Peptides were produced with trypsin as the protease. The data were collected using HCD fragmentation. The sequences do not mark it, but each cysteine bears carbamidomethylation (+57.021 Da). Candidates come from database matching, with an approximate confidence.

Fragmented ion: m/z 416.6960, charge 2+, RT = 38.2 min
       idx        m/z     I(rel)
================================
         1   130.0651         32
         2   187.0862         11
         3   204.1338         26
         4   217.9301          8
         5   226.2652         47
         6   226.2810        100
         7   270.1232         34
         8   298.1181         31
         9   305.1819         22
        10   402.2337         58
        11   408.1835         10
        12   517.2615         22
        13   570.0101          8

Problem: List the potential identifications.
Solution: EWDPTGK
Confidence in the match: 0.99

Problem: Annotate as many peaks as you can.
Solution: 402.2337: y4+, 298.1181: b2-H2O+, 204.1338: y2+, 305.1819: y3+, 517.2615: y5+, 408.1835: precursor-NH3++